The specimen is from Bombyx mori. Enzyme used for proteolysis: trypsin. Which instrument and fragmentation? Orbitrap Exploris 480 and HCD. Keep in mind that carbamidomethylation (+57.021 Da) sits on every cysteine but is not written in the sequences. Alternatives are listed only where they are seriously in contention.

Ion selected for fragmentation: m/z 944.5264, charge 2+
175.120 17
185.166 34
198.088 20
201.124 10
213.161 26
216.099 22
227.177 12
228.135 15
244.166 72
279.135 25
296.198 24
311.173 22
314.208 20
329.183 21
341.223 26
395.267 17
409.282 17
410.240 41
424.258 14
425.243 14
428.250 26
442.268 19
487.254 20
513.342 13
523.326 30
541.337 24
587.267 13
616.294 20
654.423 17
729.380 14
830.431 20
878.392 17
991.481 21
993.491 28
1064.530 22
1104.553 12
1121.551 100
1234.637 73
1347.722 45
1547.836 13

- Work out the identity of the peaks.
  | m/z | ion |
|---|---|
| 244.166 | y2 +PK |
| 487.254 | y4 +QD |
| 616.294 | y5 +E |
| 729.380 | y6 +L |
| 830.431 | y7 +T |
| 993.491 | y8 +Y |
| 1064.530 | y9 +A |
| 1121.551 | y10 +G |
| 1234.637 | y11 +L |
| 1347.722 | y12 +I |
| 1547.836 | y14 +SL |
| 213.161 | b2 +LV |
| 341.223 | b3 +Q |
| 428.250 | b4 +S |
| 541.337 | b5 +L |
| 654.423 | b6 +I |
| 410.240 | b4-H2O |
| 523.326 | b5-H2O |
| 185.166 | a2 |
| 513.342 | a5 |
| 198.088 | internal-QS-H2O |
| 201.124 | internal-SL |
| 216.099 | internal-QS |
| 227.177 | internal-LI |
| 228.135 | internal-VQ |
| 296.198 | internal-SLI-H2O |
| 311.173 | internal-QSL-H2O |
| 314.208 | internal-SLI |
| 329.183 | internal-QSL |
| 442.268 | internal-QSLI |

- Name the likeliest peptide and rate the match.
  1) LVQSLILGAYTLEQDPK	0.99

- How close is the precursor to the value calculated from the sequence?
  Error in ppm: +1.5 (calculated m/z 944.5249).

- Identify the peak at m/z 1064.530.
  The identity of the m/z 1064.530 peak is y9: the last 9 residues (AYTLEQDPK), charge 1+.

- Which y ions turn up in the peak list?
  y2, y4, y5, y6, y7, y8, y9, y10, y11, y12 and y14.